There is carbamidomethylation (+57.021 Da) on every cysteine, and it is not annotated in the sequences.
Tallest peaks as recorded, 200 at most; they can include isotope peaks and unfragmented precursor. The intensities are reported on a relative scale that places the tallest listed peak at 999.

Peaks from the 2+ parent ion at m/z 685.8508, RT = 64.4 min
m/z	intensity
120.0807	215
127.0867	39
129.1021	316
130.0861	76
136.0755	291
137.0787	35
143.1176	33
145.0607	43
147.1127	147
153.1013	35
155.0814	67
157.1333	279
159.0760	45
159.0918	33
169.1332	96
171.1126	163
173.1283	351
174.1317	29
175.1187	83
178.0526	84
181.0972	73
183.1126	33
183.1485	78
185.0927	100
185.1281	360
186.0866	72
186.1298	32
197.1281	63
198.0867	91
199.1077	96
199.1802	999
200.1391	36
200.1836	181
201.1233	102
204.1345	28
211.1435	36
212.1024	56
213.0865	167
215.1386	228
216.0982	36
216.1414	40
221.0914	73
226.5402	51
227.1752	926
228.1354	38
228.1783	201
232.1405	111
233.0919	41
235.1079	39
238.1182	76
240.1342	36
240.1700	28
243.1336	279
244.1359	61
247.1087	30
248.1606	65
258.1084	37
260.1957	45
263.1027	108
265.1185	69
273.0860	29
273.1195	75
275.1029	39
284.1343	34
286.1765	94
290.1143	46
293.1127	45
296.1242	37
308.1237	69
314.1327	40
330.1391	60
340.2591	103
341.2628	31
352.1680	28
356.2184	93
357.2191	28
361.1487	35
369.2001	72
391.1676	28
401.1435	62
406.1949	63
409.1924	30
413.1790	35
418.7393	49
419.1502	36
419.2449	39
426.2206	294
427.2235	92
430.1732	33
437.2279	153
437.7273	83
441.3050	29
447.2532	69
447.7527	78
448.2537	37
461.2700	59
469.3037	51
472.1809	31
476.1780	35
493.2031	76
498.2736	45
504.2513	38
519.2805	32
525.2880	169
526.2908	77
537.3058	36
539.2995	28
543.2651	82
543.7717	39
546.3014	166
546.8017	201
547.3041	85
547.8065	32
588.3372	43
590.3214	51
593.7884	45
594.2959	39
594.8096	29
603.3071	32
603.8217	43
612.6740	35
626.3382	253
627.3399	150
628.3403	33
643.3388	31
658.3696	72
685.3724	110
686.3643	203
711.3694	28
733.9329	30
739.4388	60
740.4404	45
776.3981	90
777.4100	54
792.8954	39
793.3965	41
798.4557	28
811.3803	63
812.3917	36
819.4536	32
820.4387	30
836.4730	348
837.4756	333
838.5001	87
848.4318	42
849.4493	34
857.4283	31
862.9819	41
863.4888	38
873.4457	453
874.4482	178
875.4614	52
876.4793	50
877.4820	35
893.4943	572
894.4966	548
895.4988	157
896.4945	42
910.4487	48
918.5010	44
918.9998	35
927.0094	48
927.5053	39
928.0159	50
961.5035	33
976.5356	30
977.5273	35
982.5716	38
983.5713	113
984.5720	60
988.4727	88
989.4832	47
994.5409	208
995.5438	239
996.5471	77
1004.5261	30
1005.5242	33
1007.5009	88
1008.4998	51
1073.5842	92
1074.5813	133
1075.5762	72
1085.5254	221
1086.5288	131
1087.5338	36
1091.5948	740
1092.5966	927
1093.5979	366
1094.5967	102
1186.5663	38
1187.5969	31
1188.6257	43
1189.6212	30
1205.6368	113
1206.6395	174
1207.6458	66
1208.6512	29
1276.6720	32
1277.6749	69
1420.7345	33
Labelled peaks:
* 129.1021 = y1-H2O
* 130.0861 = y1-NH3
* 147.1127 = y1
* 157.1333 = a2
* 159.0918 = imm(W)
* 185.1281 = b2
* 186.1298 = b2 13C
* 248.1606 = y2
* 286.1765 = b3
* 437.2279 = y7++
* 437.7273 = y7++ 13C
* 461.2700 = y4
* 543.2651 = y9++
* 543.7717 = y9++ 13C
* 590.3214 = y5
* 593.7884 = y10++
* 776.3981 = y6
* 873.4457 = y7
* 874.4482 = y7 13C
* 988.4727 = y8
* 989.4832 = y8 13C
* 1085.5254 = y9
* 1086.5288 = y9 13C
* 1087.5338 = y9 13C2
* 1186.5663 = y10
Putative IDs:
  ALTPDPWENVTK | 0.99
Modifications: none
Mass error: -0.5 ppm
Matched intensity: 15%
Backbone bonds with an ion: 9 of 11
Precursor neutral mass: 1369.687 Da
Order not fixed by the main ion series: A1-L2, N9-V10
Another precursor seems to contribute: ILLEYGSANPTGPLTVGHGR, charge 3, m/z 684.70; its peaks: y1 175.1187, b2 227.1752, y2 232.1405, b3 340.2591, y3 369.2001, y4 426.2206, b4 469.3037, y5 525.2880, y6 626.3382, y8 836.4730, y9 893.4943, b9 961.5035, y10 994.5409, y11 1091.5948, y12 1205.6368, y13 1276.6720, y15 1420.7345

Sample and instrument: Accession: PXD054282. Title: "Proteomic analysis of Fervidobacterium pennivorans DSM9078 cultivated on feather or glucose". The sample was obtained from Fervidobacterium pennivorans DSM 9078. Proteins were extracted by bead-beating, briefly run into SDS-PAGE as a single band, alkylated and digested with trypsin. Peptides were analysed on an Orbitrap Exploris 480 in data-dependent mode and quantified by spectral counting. Sample conditions: strain: DSM 9078; genome: CP003260. The protease here was trypsin. Acquisition was done on Orbitrap Exploris 480.